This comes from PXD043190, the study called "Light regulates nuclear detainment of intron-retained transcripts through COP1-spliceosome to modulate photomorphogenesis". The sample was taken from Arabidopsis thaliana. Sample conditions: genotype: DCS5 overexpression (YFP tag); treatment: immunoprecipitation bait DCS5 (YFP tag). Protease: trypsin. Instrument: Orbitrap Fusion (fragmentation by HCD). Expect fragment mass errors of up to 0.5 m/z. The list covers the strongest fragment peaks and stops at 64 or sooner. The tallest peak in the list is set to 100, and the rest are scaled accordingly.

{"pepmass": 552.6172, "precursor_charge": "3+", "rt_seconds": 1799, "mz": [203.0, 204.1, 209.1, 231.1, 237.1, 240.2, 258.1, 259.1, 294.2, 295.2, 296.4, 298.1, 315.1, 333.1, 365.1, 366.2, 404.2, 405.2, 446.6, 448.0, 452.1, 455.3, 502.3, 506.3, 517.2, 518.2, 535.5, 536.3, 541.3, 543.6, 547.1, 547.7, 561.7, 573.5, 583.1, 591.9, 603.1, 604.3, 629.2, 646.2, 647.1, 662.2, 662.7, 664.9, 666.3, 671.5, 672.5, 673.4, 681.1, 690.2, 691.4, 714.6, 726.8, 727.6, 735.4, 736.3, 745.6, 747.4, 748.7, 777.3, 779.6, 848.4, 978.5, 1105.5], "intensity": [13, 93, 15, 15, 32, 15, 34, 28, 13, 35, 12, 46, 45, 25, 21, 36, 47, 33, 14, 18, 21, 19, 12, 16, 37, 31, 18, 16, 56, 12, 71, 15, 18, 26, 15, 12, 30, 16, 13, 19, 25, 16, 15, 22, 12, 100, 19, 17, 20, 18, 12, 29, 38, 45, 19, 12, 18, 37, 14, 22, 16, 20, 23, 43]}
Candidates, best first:
* WQHVKETTEIAEGK (prob. 0.99)
PTMs: none
Molecular formula: C73H114N20O24
Theoretical neutral mass: 1654.8315 Da
Error: -1.0 ppm
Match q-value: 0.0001
Observed mass: 1654.830 Da
Order not shown by the fragments: K5-E6, G13-K14
Peak labels:
671.5: y12++
204.1: y2
404.2: y4
315.1: b2
1105.5: y10
726.8: b12++
747.4: y7
517.2: y5
603.1: y11++
333.1: y3
452.1: b3
848.4: y8
455.3: b7++
646.2: y6
735.4: y13++